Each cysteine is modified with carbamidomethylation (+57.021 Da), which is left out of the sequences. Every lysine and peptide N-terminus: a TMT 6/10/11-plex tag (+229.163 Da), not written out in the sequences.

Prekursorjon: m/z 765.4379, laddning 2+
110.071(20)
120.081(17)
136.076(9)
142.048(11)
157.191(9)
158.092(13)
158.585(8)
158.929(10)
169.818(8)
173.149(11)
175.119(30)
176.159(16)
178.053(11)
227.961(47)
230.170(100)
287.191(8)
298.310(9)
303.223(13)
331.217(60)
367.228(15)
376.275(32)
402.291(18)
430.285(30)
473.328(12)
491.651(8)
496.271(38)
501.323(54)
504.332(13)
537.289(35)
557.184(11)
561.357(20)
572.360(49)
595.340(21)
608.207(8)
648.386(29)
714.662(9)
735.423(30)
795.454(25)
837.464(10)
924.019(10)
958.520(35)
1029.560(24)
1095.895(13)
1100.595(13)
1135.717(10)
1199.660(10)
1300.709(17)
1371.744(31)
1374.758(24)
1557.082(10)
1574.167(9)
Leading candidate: TVAAYFSGQK (very high)
Error: -2.8 ppm
Backbone bonds with an ion: 9 of 9
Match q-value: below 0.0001
Observed mass: 1528.861 Da
Fragment assignments:
- imm. F, 120.081
- imm. Y, 136.076
- tag ion, 230.170
- a1, 303.223
- b1, 331.217
- y1, 376.275
- a2, 402.291
- b2, 430.285
- a3, 473.328
- b3, 501.323
- y2, 504.332
- y3, 561.357
- b4, 572.360
- y4, 648.386
- b5, 735.423
- y5, 795.454
- y6, 958.520
- y7, 1029.560
- y8, 1100.595
- y9, 1199.660

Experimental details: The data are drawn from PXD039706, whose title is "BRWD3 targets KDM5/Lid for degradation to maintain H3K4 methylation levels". Material from Drosophila melanogaster was analysed. Protein digestion was performed with trypsin. MS/MS on Orbitrap Fusion, fragmentation by HCD.